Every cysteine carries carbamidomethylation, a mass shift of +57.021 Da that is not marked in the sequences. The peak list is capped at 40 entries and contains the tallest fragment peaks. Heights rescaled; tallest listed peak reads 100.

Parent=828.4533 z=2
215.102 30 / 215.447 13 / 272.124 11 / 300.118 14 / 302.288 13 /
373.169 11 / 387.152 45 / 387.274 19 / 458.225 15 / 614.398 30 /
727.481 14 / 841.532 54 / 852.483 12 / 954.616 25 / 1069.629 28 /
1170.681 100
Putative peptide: DVDGVTDINLGK(ac)LVR 98%
Modifications: acetylation on K12
Theoretical neutral mass: 1654.8890 Da
Error: +1.8 ppm
Matched intensity: 85%
Bond coverage: 9 of 14
From protein: Monofunctional C1-tetrahydrofolate synthase, mitochondrial (MTHFD1L, Q6UB35)
Taxon: Homo sapiens
Stretches of unproven order: D1-V2, D3-G4, G11-K12, L13-R15
Labelled peaks: y10 (1170.681), y7 (841.532), b4 (387.152), y5 (614.398), b2 (215.102), y9 (1069.629), y8 (954.616), y3 (387.274), y6 (727.481), int. DGVT (373.169), int. VDG (272.124)

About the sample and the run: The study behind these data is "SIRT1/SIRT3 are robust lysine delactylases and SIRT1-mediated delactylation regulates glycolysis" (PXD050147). The sample derives from Homo sapiens. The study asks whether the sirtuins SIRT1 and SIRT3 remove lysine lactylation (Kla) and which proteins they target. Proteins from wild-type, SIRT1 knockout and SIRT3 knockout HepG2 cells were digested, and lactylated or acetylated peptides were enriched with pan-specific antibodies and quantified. The sample: strain: HepG2; material: cells; health: hepatoblastoma; genotype: wild type; extract: lysine acetylation peptide enrichment (pan anti-Kac). Proteolytic enzyme: trypsin. MS instrument: Q Exactive HF | fragmentation: HCD.